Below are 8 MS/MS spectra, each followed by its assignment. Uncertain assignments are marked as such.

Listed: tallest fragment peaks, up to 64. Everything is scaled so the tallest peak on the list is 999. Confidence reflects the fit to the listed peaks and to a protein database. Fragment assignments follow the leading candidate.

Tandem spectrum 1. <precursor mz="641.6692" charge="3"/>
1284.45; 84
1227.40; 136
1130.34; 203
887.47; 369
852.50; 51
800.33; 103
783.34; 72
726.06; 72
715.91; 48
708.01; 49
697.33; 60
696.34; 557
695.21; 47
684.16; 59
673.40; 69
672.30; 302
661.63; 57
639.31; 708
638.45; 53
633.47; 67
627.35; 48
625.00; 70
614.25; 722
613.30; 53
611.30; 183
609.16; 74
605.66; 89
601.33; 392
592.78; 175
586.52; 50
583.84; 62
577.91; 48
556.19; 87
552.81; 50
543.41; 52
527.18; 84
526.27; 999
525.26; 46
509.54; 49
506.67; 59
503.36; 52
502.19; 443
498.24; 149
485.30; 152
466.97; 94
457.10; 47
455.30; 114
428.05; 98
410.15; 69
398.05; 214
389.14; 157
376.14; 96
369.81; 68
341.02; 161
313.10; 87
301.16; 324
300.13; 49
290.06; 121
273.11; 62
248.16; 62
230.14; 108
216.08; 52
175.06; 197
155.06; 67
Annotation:
y1: 175.06
y2: 290.06
b1: 301.16
y3: 389.14
b2: 398.05
b3: 455.30
a4: 498.24
y4: 502.19
y4+i: 503.36
b4: 526.27
b4+i: 527.18
y5: 601.33
y10-NH3^2 or y10-H2O^2: 605.66
a5: 611.30
b11-H3PO4^2: 613.30
y10^2: 614.25
b5: 639.31
y6: 672.30
y6+i: 673.40
b6: 696.34
b6+i: 697.33
y7-NH3: 783.34
y7: 800.33
y9: 1130.34
y10: 1227.40
y11: 1284.45
Proposed sequence: [TMT6plex]-APGAIGPYS[Phospho]QAVLVDR (50%) or [TMT6plex]-APGAIGPY[Phospho]SQAVLVDR (45%)
The peaks do not settle the modification site.
Protein: 2-iminobutanoate/2-iminopropanoate deaminase (RIDA, P52758); Position in protein: 14-29; Observed mass: 1921.986 Da

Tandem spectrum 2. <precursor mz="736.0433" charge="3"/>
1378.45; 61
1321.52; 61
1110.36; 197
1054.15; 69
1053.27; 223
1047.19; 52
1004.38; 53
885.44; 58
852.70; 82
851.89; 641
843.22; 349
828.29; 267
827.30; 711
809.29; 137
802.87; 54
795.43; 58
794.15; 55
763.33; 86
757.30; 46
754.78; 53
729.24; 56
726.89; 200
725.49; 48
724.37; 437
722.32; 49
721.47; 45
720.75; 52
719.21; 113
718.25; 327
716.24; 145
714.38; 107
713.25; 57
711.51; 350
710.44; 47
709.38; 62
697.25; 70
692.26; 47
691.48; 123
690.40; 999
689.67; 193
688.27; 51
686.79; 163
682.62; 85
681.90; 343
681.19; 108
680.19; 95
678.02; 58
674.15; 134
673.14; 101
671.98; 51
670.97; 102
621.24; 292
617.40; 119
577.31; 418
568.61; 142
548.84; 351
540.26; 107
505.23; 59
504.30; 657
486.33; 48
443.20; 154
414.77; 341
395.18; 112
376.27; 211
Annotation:
y1: 376.27
y5^2: 414.77
y6^2: 443.20
y2-H2O: 486.33
y2: 504.30
y2+i: 505.23
y8^2: 548.84
y9^2: 577.31
y3: 617.40
b4-H2O: 680.19
b11^2 or b12-H3PO4^2: 689.67
y11^2: 690.40
y4-NH3: 714.38
y12^2: 754.78
b13^2: 795.43
b14-H3PO4^2: 802.87
b5-H2O: 809.29
b5: 827.30
b14^2: 851.89
y6: 885.44
b7: 1053.27
b7+i: 1054.15
b8: 1110.36
b10: 1321.52
b11: 1378.45
Proposed sequence: [TMT6plex]-SS[Phospho]ITEPEGPNGPNIQK[TMT6plex] (80%) or [TMT6plex]-S[Phospho]SITEPEGPNGPNIQK[TMT6plex] (15%)
The peaks do not settle the modification site.
Protein: Apoptosis-stimulating of p53 protein 2 (TP53BP2, Q13625); Position in protein: 736-751; Observed mass: 2205.108 Da

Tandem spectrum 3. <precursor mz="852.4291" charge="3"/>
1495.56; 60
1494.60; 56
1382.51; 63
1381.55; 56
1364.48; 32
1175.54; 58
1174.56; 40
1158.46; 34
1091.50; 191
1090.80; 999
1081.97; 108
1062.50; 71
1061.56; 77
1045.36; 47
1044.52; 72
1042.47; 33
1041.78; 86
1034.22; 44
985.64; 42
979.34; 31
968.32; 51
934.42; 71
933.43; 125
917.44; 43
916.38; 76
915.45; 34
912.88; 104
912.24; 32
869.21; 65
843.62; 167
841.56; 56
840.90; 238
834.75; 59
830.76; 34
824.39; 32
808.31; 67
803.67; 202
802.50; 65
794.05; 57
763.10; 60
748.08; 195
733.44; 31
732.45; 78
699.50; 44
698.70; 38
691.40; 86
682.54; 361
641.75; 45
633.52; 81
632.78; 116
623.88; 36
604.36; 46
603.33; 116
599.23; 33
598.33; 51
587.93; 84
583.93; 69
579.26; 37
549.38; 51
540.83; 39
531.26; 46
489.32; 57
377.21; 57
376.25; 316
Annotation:
y1: 376.25
y1+i: 377.21
y2: 489.32
y7^2: 531.26
b9-H3PO4^2: 549.38
y8^2: 587.93
b9^2: 598.33
y3: 603.33
y3+i: 604.36
b10-H2O^2: 632.78
b10^2: 641.75
b11-H2O^2: 682.54
b11^2: 691.40
y4: 732.45
y4+i: 733.44
b12^2: 748.08
b13-H3PO4^2: 763.10
b15^2: 912.88
y6-H2O: 915.45
y6: 933.43
y6+i: 934.42
b7: 979.34
b18-H3PO4^2: 1041.78
y7-NH3: 1044.52
y7-NH3+i: 1045.36
y7: 1061.56
b18-H2O^2 or b18-NH3^2: 1081.97
b18^2: 1090.80
y8: 1174.56
b11: 1381.55
b12: 1494.60
b12+i: 1495.56
Proposed sequence: [TMT6plex]-TAS[Phospho]QGPQTDSVIQNSENIK[TMT6plex] (70%) or [TMT6plex]-T[Phospho]ASQGPQTDSVIQNSENIK[TMT6plex] (20%) or [TMT6plex]-TASQGPQT[Phospho]DSVIQNSENIK[TMT6plex] (5%)
The peaks do not settle the modification site.
Protein: Rho guanine nucleotide exchange factor 12 (ARHGEF12, Q9NZN5); Position in protein: 1286-1304; Observed mass: 2554.265 Da

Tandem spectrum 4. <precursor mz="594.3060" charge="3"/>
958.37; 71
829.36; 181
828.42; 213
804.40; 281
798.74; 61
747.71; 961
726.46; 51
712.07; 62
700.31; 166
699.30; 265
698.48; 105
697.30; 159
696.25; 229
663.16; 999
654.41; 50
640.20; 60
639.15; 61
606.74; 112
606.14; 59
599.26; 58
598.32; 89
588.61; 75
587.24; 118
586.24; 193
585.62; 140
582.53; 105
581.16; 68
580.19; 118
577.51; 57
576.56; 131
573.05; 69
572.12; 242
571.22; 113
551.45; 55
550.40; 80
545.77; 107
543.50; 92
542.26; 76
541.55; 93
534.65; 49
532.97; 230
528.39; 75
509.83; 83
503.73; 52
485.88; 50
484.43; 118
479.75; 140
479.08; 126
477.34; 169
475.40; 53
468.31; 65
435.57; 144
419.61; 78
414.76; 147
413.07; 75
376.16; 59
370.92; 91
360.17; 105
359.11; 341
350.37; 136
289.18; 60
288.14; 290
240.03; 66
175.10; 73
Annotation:
y1: 175.10
y2: 288.14
y3 or b1: 359.11
y8^2: 477.34
b6^2: 479.08
y9^2: 541.55
b7^2: 543.50
b3: 586.24
y10^2 or y6-H3PO4: 598.32
b9-H3PO4^2: 606.74
y5: 639.15
b10-H3PO4^2 or y12-H3PO4^2: 663.16
y6: 696.25
b4: 699.30
b11^2: 747.71
b5: 828.42
Proposed sequence: [TMT6plex]-ENLLEEQGS[Phospho]IALR (99%)
Bonds covered: 8 of 12; Protein: Spectrin alpha chain, non-erythrocytic 1 (SPTAN1, Q13813); Position in protein: 1033-1045; Observed mass: 1779.896 Da

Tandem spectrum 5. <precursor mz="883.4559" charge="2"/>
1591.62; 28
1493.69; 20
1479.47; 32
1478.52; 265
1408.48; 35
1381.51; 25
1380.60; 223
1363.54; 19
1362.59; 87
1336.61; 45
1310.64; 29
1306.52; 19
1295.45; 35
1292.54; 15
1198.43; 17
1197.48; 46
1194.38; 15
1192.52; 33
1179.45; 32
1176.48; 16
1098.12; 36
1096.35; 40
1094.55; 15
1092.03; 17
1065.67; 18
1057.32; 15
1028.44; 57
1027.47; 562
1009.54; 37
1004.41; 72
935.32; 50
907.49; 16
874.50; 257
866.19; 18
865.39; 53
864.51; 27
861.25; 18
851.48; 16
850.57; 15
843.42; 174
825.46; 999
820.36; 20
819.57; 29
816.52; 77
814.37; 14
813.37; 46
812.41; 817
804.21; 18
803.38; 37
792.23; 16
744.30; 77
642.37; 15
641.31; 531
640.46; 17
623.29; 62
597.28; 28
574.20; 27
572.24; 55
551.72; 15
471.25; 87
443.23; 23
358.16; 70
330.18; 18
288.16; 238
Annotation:
y2: 288.16
a1: 330.18
b1: 358.16
b2: 471.25
b3: 572.24
y5: 574.20
b4-H3PO4: 641.31
b4-H3PO4+i: 642.37
y7: 744.30
p-H2O^2: 874.50
b6: 935.32
b7-H2O: 1004.41
y10-H2O: 1009.54
y10: 1027.47
y10+i: 1028.44
b9-H3PO4: 1094.55
y11-H3PO4: 1096.35
y11-H2O: 1176.48
b9: 1192.52
y12-H3PO4: 1197.48
y12-H3PO4+i: 1198.43
y12: 1295.45
y13-H3PO4: 1310.64
b12-H3PO4: 1380.60
b12-H3PO4+i: 1381.51
y13: 1408.48
b12: 1478.52
b12+i: 1479.47
b13-H3PO4: 1493.69
b13: 1591.62
Proposed sequence: [TMT6plex]-QITS[Phospho]PVSGINGDIR (98%)
Bonds covered: 9 of 13; Protein: Hepatocyte nuclear factor 4-alpha (HNF4A, P41235); Position in protein: 164-177; Observed mass: 1764.897 Da

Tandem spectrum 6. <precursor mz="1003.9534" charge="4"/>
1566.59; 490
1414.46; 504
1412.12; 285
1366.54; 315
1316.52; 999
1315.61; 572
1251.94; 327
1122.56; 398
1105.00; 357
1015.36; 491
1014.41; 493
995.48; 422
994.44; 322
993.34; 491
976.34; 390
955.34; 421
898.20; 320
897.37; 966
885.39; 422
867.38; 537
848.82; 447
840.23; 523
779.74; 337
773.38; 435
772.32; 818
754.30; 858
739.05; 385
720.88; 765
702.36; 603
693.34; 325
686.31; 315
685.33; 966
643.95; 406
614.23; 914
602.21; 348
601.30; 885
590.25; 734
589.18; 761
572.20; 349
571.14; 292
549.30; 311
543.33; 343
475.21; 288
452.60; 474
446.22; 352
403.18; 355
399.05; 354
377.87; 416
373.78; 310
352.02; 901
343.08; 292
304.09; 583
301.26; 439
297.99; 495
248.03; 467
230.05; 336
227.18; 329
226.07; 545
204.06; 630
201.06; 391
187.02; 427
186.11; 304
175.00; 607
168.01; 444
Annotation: -
Proposed sequence: unknown
Observed mass: 4011.784 Da

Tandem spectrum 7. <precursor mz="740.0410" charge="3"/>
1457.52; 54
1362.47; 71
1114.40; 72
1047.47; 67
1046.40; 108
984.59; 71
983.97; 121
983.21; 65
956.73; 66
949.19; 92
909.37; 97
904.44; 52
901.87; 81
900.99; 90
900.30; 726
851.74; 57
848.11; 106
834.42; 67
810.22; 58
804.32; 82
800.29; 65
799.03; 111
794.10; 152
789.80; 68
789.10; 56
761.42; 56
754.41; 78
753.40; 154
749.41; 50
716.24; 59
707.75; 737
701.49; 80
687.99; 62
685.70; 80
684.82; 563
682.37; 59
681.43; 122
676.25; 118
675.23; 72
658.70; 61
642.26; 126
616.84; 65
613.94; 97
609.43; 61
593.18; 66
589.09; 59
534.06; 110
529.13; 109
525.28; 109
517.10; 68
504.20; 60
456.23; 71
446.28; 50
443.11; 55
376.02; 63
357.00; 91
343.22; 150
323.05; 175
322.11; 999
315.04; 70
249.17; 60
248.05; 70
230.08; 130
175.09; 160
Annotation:
y1: 175.09
y2: 322.11
b1: 343.22
b2: 456.23
y4-NH3: 517.10
b3-H3PO4: 525.28
y4: 534.06
b9-H3PO4^2: 616.84
y11^2: 684.82
p-H3PO4^3: 707.75
b5-H3PO4: 753.40
b5-H3PO4+i: 754.41
b12-H3PO4^2: 794.10
b14-H3PO4^2: 900.30
b14^2: 949.19
y9: 1114.40
Proposed sequence: [TMT6plex]-LIS[Phospho]VEPRPEQPEPDFR (99%)
Bonds covered: 7 of 15; Protein: Unconventional myosin-Ig (MYO1G, B0I1T2); Position in protein: 990-1005; Observed mass: 2217.101 Da

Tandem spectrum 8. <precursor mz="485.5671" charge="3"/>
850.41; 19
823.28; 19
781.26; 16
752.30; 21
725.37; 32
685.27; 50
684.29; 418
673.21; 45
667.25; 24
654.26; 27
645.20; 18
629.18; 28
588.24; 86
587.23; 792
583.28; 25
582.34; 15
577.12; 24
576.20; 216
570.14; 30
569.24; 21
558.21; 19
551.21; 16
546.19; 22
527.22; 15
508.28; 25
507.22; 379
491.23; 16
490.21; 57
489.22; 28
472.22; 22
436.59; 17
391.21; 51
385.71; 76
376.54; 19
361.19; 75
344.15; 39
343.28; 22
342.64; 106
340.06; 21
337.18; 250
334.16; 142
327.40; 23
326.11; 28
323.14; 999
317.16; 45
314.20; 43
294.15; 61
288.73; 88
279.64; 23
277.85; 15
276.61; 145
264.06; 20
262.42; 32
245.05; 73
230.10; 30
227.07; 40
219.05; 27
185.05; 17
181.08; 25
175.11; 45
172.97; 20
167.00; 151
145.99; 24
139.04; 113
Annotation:
y1: 175.11
y7-H3PO4^2: 337.18
b4^2: 342.64
y3: 361.19
y8-H3PO4^2: 385.71
b2-H2O: 472.22
b2: 490.21
b2+i: 491.23
b3-H2O: 569.24
b9^2: 576.20
b3: 587.23
b3+i: 588.24
y7-H3PO4: 673.21
b4: 684.29
b4+i: 685.27
Proposed sequence: [TMT6plex]-IFPPS[Phospho]GDAGER (95%)
Bonds covered: 6 of 10; Observed mass: 1453.679 Da

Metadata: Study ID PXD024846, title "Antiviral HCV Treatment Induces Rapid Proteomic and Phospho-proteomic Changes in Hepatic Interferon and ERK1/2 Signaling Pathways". The biological material was derived from Homo sapiens. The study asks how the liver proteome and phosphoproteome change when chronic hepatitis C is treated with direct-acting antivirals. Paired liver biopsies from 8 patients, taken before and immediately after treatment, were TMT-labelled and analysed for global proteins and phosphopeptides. Analysis was carried out on Orbitrap Fusion. Fragment tolerance: 0.5 m/z.